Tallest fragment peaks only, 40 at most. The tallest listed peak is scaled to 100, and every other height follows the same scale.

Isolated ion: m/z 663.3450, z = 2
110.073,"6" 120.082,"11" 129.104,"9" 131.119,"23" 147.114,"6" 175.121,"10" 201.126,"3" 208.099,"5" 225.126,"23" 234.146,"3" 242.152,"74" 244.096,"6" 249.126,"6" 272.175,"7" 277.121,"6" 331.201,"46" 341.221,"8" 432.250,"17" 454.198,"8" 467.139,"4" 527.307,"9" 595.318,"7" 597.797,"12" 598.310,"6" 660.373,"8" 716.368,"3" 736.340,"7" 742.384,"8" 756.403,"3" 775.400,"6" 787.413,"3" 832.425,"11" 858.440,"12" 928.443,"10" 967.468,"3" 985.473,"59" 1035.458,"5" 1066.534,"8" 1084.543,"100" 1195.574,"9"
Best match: IQVGGEFYTPSK
Estimated confidence: 0.99
Theoretical neutral mass: 1324.6663 Da
Precursor error: +6.9 ppm
Cleavages seen: 9 of 11
Residues whose order the peaks leave open: I1-Q2, G5-E6
Annotated peaks:
imm(F)	120.082
y1-18	129.104
y1	147.114
b2-17	225.126
y2	234.146
b2	242.152
internal-GGE	244.096
internal-EF-28	249.126
internal-EF	277.121
y3	331.201
b3	341.221
y4	432.250
y5	595.318
y11-18^2+	597.797
y6	742.384
y8	928.443
y9-18	967.468
y9	985.473
y10-18	1066.534
y10	1084.543
y11-17	1195.574

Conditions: This one is from Homo sapiens. Which fragmentation method? HCD.